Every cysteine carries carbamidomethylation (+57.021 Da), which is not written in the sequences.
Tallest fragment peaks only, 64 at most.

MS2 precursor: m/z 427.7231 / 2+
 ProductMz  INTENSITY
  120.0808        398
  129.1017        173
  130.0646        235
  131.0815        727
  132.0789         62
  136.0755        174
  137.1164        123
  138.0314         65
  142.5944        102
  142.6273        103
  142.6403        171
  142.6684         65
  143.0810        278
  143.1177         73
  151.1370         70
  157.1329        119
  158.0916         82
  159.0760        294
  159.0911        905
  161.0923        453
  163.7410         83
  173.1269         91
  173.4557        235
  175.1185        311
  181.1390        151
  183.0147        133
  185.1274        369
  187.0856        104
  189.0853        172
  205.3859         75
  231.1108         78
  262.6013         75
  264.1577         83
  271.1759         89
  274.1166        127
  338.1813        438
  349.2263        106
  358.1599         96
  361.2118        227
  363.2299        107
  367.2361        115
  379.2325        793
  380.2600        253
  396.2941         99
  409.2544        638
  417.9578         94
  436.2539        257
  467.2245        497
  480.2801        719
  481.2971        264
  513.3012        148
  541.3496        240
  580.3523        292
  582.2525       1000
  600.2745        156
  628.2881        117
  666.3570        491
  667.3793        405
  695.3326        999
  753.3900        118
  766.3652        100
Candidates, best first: {"TSWTPPR[+10.0083]": 0.99}
PTMs: a heavy SILAC label on R7
Molecular formula: C32[13C]6H57N7[15N]4O11
Monoisotopic mass: 853.4322 Da
Precursor mass error: -0.6 ppm
Bonds covered: 5 of 6
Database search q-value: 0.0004
Organism: Homo sapiens
Observed mass: 853.432 Da
Assignments: 159.0911 [imm W], 161.0923 [a2], 185.1274 [y1], 189.0853 [b2], 379.2325 [y3], 480.2801 [y4], 666.3570 [y5], 753.3900 [y6]

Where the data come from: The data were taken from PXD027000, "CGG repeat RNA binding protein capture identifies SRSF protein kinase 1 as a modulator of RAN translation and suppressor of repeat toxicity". The sample under study is from Homo sapiens. Sample conditions: strain: HEK293T; material: cells; extract: FLAG pull-down of PP7-tagged RNA. The proteins underwent trypsin digestion. Acquisition details: instrument Orbitrap Fusion, fragmentation HCD.